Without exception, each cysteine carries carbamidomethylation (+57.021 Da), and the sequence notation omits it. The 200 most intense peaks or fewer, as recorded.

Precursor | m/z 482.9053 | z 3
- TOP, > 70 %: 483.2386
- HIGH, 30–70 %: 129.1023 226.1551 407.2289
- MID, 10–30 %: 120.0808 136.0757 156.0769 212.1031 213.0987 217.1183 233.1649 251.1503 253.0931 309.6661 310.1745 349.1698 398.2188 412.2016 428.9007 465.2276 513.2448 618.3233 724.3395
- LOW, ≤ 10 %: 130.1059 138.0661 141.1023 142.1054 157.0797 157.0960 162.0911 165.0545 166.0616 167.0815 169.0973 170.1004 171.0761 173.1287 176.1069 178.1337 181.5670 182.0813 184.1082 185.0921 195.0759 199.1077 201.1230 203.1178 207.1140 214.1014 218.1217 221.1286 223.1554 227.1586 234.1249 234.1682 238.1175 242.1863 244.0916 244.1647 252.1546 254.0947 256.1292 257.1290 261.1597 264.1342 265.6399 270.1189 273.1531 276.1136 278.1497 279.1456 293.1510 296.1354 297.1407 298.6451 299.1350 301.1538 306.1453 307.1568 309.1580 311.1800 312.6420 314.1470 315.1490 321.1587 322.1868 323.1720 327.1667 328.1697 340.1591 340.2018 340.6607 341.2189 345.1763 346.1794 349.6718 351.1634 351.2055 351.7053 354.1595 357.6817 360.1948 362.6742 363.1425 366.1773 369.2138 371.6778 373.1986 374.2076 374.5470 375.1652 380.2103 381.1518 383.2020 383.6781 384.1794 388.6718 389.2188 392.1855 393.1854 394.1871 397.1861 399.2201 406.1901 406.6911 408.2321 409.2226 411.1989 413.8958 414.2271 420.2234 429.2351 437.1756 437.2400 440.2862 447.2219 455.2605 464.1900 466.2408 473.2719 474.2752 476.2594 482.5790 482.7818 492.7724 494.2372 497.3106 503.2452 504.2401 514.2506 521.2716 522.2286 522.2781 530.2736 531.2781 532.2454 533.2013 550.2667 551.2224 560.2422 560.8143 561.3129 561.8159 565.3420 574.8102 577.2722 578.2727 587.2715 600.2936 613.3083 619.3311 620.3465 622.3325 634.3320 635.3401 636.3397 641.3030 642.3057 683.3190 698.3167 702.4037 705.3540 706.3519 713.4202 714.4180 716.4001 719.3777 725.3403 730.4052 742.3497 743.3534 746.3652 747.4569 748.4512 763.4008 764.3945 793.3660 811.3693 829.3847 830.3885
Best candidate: FIHDQTSPNPKY
P(correct): 99%
Alternative assignments: none found
Modified residues: none; Elemental formula: C66H95N17O20; Explained intensity: 32%; Bonds covered: 10 of 11; Organism: Homo sapiens; Measured neutral mass: 1445.694 Da; Specificity: one end was not made by the enzyme
Marked peaks: imm F at 120.0808; imm Y at 136.0757; y1 at 182.0813; a2 at 233.1649; a2 13C at 234.1682; b4^2 at 257.1290; b2 at 261.1597; y2-NH3 at 293.1510; internal SPN at 299.1350; y5-NH3^2 at 301.1538; internal PNP at 309.1580; y5^2 at 309.6661; y2 at 310.1745; y2 13C at 311.1800; b5-NH3^2 at 312.6420; b5^2 at 321.1587; b6-H2O^2 at 362.6742; internal IHD at 366.1773; b6^2 at 371.6778; b3-H2O at 380.2103; internal HDQ at 381.1518; y3-H2O at 389.2188; b3 at 398.2188; b3 13C at 399.2201; b7-H2O^2 at 406.1901; b7-H2O^2 13C at 406.6911; y3 at 407.2289; y3 13C at 408.2321; internal IHDQ at 494.2372; y4-NH3 at 504.2401; b4 at 513.2448; b4 13C at 514.2506; y4 at 521.2716; y4 13C at 522.2781; a5 at 613.3083; y5 at 618.3233; y5 13C at 619.3311; b5 at 641.3030; b5 13C at 642.3057; y6 at 705.3540; y6 13C at 706.3519; b6-H2O at 724.3395; b6-H2O 13C at 725.3403; b6 at 742.3497; b6 13C at 743.3534; b7-H2O at 811.3693; b7 at 829.3847; b7 13C at 830.3885

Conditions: In terms of species, the sample is from Homo sapiens. The protein sample was treated with chymotrypsin for digestion. Instrument and fragmentation method: Orbitrap Eclipse, HCD.